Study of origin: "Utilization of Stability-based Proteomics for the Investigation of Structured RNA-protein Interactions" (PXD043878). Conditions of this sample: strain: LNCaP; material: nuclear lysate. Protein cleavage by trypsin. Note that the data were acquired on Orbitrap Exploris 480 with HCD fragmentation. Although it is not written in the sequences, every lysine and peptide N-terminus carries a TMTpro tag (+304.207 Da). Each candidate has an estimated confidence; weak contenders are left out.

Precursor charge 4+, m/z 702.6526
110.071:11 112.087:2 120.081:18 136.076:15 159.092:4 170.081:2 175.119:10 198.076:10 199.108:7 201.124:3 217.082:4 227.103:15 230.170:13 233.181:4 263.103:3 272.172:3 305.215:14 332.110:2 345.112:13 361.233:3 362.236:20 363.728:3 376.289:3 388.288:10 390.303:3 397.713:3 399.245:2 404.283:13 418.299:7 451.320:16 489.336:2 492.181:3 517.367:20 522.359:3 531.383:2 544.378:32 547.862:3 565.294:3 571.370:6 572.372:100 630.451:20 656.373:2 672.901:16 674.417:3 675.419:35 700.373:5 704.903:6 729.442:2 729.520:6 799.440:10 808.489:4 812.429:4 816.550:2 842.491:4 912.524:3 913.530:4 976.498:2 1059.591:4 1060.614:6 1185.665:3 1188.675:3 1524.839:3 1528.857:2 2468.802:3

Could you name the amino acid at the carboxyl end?
Residue: lysine (K).

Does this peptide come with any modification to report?
Yes, the following: oxidation on M13.

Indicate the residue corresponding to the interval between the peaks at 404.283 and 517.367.
A difference of 113.084 is observed; it matches leucine or isoleucine (L/I), residue mass 113.084.

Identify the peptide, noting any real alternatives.
VLIVSEDPELPYM[Oxidation]RPPLSK - 99%

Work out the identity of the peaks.
* 112.087 = imm(R-NH3)
* 136.076 = imm(Y)
* 305.215 = whole tag
* 376.289 = a1
* 404.283 = b1
* 451.320 = y1
* 517.367 = b2
* 630.451 = b3
* 656.373 = y8++
* 672.901 = y9-CH4SO++
* 704.903 = y9++
* 729.520 = b4
* 816.550 = b5
* 1060.614 = b7